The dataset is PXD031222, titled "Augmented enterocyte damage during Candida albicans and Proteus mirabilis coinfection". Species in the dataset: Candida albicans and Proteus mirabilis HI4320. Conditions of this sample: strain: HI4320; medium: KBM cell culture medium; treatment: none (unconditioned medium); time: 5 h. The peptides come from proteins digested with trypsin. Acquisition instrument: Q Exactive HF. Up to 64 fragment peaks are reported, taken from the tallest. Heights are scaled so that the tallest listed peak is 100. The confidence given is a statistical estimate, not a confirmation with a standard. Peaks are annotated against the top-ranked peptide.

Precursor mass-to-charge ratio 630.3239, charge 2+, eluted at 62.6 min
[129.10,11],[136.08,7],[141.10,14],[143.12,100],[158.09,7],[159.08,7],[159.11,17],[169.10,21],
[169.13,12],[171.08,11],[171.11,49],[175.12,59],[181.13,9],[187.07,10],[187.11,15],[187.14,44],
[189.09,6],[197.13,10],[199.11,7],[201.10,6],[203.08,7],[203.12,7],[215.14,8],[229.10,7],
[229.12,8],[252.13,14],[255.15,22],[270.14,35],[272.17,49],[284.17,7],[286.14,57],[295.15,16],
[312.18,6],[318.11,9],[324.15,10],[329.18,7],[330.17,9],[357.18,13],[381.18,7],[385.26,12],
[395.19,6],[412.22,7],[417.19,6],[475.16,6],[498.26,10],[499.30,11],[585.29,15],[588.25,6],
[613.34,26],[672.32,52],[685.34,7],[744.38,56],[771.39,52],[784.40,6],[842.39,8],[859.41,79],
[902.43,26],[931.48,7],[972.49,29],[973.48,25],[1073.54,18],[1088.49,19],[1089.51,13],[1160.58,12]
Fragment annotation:
- 175.12: y1 +R
- 272.17: y2 +P
- 385.26: y3 +L
- 499.30: y4 +N
- 613.34: y5 +N
- 744.38: y6 +M
- 859.41: y7 +D
- 972.49: y8 +L
- 1073.54: y9 +T
- 1160.58: y10 +S
- 187.11: b2 +VS
- 158.09: y1-NH3
- 255.15: y2-NH3
- 842.39: y7-NH3
- 169.10: b2-H2O
- 270.14: b3-H2O
- 498.26: b5-H2O
- 159.11: a2
- 330.17: int(TLD)
- 475.16: int(DMNN)
Peptide matches: {"VSTLDMNNLPR": 0.99}
Modified residues: none
Elemental formula: C52H90N16O18S
Calculated mass: 1258.6340 Da
Mass error: -0.6 ppm
Intensity explained: 41%
Bonds covered: 10 of 10
Protein match: Asparagine--tRNA ligase (asnS, B4EVB9)
Protein positions: 179-189
Protein's organism: Proteus mirabilis
Precursor neutral mass: 1258.633 Da
Apparently also in the isolation window: GIDAMVSSWHR, 2+, precursor 629.80. Ions: b2 171.11, b3 286.14, y2 312.18, b4 357.18, y4 585.29, y5 672.32, y6 771.39, y7 902.43, y9 1088.49